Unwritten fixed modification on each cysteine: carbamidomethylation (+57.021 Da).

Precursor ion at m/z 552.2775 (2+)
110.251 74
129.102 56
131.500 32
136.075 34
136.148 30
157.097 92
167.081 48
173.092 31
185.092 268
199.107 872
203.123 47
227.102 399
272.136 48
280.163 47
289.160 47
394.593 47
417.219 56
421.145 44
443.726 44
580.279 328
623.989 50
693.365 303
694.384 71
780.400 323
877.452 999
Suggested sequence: PEPSIYQNR
Confidence: very high, 99%
Runners-up: none
Molecular formula: C48H74N14O16
Theoretical neutral mass: 1102.5407 Da
Error: -0.2 ppm
Intensity explained: 87%
From protein: Protein CIMAP1C (CIMAP1C, Q8IXM7)
Position in protein: 207-215
Taxon: Homo sapiens
Neutral mass: 1102.540 Da
Order not fixed by the main ion series: P1-E2, N8-R9
Fragment ions:
* 877.452 = y7
* 199.107 = a2
* 227.102 = b2
* 580.279 = y4
* 780.400 = y6
* 693.365 = y5
* 185.092 = PS internal
* 157.097 = PS-CO internal
* 417.219 = y3
* 167.081 = PS-H2O internal
* 272.136 = y2-NH3
* 289.160 = y2
* 136.075 = immonium Y

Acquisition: The biological source of the sample is Homo sapiens. Digested with trypsin. Tandem mass spectra were obtained by HCD.